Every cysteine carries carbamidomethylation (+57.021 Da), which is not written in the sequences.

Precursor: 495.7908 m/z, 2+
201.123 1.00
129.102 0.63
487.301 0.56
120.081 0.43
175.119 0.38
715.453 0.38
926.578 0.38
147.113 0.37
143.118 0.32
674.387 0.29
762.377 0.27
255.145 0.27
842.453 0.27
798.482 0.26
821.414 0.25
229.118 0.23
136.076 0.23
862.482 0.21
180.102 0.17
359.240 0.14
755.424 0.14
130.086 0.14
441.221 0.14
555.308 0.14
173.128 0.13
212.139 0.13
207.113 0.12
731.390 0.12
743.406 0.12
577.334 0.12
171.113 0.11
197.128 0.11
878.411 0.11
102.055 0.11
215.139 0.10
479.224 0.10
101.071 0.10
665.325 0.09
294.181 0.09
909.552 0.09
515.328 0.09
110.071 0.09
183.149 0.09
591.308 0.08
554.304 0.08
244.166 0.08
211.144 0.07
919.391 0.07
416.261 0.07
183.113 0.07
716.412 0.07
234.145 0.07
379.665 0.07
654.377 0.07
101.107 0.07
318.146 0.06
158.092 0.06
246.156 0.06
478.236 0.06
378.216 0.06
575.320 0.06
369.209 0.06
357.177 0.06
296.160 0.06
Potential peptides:
1) KM(ox)SLVIGAR (prob. 90%)
PTMs: oxidation on M2
Precursor error: -2.2 ppm
Intensity explained: 16%
Order taken from the database: S3-L4, I6-G7
Peaks accounted for: y1 175.12 | y7 715.45 | y8-64 798.48 | y8 862.48 | b2-64 212.14 | y5 515.33 | y4 416.26 | a1 101.11 | y1-17 158.09 | y2 246.16 | b5 575.32

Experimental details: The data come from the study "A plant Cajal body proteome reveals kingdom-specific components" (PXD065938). The biological source of the sample is Nicotiana benthamiana. The sample: material: leaf nuclear fractions and isolated Cajal bodies; extract: fluorescence-activated sorted nuclei and particles, crosslink reversed; method: label-free, Orbitrap Exploris 480, top20 HCD; pooled peak list. The protease here was trypsin. Fragments with a clear isotope pattern were recalculated as singly charged ions.